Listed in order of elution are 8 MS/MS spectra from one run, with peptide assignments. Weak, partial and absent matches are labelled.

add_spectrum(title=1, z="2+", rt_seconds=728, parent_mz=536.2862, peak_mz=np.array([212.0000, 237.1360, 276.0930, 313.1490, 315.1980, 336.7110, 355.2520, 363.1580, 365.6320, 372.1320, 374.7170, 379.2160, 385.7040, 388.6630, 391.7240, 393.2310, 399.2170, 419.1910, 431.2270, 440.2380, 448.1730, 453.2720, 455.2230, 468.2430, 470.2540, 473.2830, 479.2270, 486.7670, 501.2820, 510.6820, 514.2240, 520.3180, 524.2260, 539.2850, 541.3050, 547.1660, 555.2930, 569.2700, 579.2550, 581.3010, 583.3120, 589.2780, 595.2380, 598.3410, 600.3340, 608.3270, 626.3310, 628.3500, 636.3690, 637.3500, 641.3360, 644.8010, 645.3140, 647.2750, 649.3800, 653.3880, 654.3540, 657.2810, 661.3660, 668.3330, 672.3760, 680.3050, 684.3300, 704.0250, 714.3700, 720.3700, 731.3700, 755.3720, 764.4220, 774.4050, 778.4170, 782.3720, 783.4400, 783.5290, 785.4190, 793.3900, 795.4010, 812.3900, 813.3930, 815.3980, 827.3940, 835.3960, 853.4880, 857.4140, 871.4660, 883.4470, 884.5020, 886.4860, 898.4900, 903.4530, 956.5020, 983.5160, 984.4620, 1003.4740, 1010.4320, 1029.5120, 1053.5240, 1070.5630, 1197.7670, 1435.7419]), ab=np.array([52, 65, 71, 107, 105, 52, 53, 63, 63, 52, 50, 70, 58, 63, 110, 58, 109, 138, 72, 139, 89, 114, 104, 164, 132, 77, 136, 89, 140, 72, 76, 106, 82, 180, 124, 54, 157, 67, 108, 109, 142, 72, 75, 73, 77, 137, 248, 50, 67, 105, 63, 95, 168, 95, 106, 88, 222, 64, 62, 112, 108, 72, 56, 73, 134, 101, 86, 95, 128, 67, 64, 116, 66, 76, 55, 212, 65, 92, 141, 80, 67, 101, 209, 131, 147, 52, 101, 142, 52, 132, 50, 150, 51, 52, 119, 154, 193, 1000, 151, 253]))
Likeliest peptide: SPQPSPSSRK as its M+1 isotope
Match probability: 50%
Competing matches: VATAMPPGTAR (15%)
Fragment ions for the first candidate: 1070.56 (precursor); 983.52 (y9); 886.49 (y8); 479.23 (b5-H2O); 313.15 (b3); 661.37 (y6)

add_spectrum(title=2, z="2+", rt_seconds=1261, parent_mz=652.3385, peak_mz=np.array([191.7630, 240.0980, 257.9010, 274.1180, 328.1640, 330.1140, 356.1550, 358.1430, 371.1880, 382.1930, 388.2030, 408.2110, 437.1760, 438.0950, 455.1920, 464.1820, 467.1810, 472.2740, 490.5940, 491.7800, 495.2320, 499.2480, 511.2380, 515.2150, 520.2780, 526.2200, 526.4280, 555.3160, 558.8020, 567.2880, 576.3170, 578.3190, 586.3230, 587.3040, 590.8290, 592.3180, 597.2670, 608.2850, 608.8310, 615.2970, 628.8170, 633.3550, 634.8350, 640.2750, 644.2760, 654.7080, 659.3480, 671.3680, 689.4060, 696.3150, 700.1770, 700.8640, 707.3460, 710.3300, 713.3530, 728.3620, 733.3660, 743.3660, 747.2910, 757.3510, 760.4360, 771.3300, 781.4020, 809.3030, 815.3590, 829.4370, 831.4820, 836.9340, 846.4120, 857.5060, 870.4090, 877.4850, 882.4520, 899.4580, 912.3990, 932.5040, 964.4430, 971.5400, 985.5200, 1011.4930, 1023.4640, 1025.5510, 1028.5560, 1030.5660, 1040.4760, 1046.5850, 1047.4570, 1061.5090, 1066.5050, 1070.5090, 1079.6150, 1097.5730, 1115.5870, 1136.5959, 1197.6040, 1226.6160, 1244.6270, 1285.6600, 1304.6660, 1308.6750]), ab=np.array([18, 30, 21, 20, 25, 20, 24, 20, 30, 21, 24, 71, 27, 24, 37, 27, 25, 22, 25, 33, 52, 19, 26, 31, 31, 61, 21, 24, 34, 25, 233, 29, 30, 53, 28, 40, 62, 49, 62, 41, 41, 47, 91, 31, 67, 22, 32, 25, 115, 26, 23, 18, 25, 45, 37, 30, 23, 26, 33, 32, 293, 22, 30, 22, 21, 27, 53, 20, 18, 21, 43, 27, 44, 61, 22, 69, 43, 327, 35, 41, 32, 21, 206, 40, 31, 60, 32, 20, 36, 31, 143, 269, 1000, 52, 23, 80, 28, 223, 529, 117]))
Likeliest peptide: STSGGT[Dehydrated]AALGC[Carbamidomethyl]LVK
Match probability: 80%
Competing matches: STS[Dehydrated]GGTAALGC[Carbamidomethyl]LVK (5%)
Fragment ions for the first candidate: 1115.59 (y12); 971.54 (y10); 760.44 (y7); 1097.57 (y12-H2O); 576.32 (y5); 1028.56 (y11); 689.41 (y6); 597.27 (b8-H2O); 608.83 (y13++); 526.22 (b7-H2O); 831.48 (y8); 455.19 (b6-H2O); 1040.48 (b12-H2O); 728.36 (b9)

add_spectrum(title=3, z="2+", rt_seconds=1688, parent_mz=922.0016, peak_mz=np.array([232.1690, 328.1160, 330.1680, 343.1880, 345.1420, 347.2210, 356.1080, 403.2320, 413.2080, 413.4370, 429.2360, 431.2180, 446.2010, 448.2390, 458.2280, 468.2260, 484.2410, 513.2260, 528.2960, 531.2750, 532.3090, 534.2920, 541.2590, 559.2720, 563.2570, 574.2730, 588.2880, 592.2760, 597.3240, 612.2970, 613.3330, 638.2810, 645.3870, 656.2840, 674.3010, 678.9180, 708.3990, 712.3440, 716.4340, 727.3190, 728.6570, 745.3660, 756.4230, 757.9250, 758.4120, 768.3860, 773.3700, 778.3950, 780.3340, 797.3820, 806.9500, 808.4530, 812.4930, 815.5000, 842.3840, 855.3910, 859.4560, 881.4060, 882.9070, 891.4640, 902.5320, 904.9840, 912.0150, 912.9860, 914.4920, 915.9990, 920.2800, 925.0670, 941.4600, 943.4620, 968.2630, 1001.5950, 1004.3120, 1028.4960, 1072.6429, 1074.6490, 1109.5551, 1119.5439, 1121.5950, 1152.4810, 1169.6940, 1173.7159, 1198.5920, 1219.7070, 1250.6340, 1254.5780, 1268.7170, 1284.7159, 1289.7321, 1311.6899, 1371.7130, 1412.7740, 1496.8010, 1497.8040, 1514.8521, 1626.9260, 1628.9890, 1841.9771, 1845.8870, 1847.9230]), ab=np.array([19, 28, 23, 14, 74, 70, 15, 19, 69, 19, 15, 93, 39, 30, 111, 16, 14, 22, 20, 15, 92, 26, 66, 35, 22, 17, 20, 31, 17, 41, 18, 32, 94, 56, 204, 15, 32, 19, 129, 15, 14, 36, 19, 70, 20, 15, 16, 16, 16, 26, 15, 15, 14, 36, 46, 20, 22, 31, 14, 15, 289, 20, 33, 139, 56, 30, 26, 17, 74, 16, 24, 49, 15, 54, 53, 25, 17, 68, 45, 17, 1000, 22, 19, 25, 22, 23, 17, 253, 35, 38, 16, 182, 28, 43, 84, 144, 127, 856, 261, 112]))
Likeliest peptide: unidentified

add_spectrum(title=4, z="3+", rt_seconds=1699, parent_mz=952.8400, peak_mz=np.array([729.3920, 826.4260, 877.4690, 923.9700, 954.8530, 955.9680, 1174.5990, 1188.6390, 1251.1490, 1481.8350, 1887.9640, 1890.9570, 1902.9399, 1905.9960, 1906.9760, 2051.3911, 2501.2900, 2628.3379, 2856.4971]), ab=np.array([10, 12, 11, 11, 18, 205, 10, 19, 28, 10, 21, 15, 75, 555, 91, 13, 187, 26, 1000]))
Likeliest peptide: [Carbamidomethyl]-GLKPGVVYEGQLISIQQYGHQEVTR
Match probability: 25%
Competing matches: GLK[Carbamidomethyl]PGVVYEGQLISIQQYGHQEVTR (10%)
Fragment ions for the first candidate: 2856.50 (precursor); 2501.29 (y22); 1251.15 (y22++); 826.43 (y7)

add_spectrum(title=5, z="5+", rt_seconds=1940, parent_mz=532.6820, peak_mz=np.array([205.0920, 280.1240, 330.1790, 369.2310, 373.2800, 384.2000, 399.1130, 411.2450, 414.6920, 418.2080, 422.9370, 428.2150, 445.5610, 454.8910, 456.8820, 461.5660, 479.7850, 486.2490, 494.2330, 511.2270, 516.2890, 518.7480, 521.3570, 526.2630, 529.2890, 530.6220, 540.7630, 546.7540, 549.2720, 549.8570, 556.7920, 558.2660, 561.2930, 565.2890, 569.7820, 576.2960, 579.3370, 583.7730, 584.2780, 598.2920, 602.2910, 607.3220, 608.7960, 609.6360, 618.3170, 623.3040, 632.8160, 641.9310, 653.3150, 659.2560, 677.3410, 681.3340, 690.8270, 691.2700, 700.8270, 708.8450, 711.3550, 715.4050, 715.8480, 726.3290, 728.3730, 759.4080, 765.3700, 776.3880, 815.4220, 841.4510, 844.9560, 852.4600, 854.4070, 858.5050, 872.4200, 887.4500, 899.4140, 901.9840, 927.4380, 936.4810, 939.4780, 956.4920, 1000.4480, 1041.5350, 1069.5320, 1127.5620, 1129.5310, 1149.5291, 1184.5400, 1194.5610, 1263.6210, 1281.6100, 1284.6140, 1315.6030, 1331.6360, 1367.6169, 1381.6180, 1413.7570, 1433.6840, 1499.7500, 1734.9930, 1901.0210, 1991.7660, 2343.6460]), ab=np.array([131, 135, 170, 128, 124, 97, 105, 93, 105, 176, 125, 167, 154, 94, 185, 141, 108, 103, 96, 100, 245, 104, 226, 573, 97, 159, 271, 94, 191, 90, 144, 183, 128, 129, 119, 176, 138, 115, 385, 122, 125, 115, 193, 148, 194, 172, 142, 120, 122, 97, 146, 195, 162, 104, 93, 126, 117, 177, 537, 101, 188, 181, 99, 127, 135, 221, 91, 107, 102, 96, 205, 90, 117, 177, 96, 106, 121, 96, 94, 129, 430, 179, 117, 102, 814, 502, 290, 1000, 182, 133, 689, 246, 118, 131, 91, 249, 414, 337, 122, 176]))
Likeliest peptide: WKNFPSPVDAAFRQGHN[Deamidated]SVFLIK
Match probability: 30%
Competing matches: WKNFPSPVDAAFRQ[Deamidated]GHNSVFLIK (5%)
Fragment ions for the first candidate: 1499.75 (b13-NH3); 759.41 (y13++); 901.98 (y16++); 576.30 (b4); 373.28 (y3); 598.29 (b11-H2O++); 939.48 (b8-NH3); 852.46 (y15++); 956.49 (b8); 411.25 (y7++)

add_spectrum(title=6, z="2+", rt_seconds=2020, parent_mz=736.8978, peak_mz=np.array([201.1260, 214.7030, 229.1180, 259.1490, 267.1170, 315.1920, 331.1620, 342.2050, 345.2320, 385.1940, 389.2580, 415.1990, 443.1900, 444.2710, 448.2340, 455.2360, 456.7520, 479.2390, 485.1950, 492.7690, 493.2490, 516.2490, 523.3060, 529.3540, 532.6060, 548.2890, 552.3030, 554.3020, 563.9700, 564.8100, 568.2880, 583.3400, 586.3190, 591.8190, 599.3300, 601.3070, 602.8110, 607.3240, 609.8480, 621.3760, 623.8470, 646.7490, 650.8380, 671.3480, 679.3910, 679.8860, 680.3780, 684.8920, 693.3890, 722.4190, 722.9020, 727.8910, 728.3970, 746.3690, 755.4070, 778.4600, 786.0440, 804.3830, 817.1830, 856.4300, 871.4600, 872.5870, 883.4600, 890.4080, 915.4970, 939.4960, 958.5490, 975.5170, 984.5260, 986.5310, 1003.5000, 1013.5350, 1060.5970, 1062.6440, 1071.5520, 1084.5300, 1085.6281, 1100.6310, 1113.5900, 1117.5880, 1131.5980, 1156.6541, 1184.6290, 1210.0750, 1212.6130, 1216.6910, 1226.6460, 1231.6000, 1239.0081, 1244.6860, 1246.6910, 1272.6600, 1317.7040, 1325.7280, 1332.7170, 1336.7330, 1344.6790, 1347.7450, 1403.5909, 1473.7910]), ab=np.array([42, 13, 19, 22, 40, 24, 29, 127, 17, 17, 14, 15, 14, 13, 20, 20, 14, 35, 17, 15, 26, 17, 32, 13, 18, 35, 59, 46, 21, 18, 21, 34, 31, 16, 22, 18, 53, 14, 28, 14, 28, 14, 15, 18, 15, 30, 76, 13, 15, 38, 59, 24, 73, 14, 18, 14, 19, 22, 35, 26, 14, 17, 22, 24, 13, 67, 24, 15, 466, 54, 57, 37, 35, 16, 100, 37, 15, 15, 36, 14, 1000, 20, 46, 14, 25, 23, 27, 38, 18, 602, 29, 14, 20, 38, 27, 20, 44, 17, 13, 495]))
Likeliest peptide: unknown

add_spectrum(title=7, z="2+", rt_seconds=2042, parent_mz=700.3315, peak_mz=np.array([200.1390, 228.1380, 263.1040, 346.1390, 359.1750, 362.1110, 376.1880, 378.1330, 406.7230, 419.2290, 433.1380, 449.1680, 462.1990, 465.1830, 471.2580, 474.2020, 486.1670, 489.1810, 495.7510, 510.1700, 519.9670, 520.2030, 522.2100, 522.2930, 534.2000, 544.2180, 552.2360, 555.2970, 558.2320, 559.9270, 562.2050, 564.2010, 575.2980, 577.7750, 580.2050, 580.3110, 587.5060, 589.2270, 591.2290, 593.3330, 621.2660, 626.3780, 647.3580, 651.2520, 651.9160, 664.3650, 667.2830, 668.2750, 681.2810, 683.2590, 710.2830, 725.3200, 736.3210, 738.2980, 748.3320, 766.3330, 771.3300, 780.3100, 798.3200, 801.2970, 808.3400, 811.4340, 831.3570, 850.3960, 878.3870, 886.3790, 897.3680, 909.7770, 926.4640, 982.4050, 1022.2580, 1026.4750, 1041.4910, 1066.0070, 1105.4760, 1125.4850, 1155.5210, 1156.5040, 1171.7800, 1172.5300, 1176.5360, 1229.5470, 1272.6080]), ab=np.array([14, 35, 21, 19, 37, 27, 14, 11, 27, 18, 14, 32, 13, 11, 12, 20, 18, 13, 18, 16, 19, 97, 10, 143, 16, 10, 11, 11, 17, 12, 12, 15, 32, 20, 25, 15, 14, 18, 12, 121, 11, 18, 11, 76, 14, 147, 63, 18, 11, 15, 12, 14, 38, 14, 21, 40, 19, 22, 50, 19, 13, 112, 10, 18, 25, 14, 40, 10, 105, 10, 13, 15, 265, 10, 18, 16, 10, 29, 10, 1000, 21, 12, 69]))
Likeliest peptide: [Carbamidomethyl]-AVMDDFAAFVEK
Match probability: 70%
Fragment ions: 1172.53 (y10); 1041.49 (y9); 664.37 (y6); 522.29 (y4); 593.33 (y5); 811.43 (y7); 926.46 (y8); 359.18 (b3); 228.14 (b2); 449.17 (int. DDFA); 263.10 (int. DF); 474.20 (b4); 589.23 (b5); 200.14 (a2); 376.19 (int. FVE); 378.13 (int. DDF)

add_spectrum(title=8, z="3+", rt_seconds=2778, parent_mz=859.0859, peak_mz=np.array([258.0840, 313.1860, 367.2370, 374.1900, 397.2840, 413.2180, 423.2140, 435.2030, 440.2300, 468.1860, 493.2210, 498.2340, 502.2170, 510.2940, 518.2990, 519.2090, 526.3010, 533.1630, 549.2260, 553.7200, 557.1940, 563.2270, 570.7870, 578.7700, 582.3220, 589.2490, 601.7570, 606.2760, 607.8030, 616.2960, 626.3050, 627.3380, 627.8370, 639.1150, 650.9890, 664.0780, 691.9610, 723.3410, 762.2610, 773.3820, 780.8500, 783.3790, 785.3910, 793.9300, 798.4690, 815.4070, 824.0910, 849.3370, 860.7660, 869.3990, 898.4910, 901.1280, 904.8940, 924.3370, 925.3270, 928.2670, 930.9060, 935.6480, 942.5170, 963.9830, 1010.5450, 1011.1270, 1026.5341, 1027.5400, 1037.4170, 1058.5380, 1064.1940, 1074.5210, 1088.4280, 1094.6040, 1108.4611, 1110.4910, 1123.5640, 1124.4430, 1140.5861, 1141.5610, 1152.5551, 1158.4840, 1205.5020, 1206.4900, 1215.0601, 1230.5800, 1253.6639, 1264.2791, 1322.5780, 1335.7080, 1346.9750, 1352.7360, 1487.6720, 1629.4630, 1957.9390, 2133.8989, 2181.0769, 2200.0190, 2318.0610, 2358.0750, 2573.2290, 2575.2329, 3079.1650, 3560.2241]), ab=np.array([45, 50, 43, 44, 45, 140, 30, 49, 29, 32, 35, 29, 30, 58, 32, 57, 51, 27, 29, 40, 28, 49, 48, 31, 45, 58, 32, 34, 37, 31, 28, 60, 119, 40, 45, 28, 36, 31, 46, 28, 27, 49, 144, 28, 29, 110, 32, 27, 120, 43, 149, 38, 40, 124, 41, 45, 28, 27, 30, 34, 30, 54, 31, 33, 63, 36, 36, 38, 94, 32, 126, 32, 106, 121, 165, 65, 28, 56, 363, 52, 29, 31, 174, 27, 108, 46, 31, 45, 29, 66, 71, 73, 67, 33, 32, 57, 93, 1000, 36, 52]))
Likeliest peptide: MPC[Carbamidomethyl]AE[Carbamidomethyl]DYLSVVLNQLC[Carbamidomethyl]VLHEK
Match probability: 30%
Competing matches: MPC[Carbamidomethyl]AED[Carbamidomethyl]YLSVVLNQLC[Carbamidomethyl]VLHEK (20%); [Carbamidomethyl]-MPC[Carbamidomethyl]AEDYLSVVLNQLC[Carbamidomethyl]VLHEK (20%)
Fragment ions for the first candidate: 2575.23 (precursor); 1205.50 (b10-H2O); 1253.66 (y10); 1140.59 (y9); 898.49 (y7); 785.39 (y6); 413.22 (y3); 924.34 (b7); 1124.44 (b9); 815.41 (y20+++); 1322.58 (b11); 1123.56 (y9-NH3); 1141.56 (b19-H2O++); 1037.42 (b8); 627.34 (y10++); 526.30 (y4); 313.19 (y5++); 570.79 (y9++); 1335.71 (y11-NH3); 1352.74 (y11); 1058.54 (y17++); 1027.54 (y8 isotope); 1026.53 (y8); 1215.06 (b20++); 533.16 (int. C[Carbamidomethyl]AE[Carbamidomethyl]D)

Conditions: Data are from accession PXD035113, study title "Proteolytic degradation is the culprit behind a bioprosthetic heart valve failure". Biological source: Homo sapiens. Digestion: trypsin. Acquisition instrument: maXis.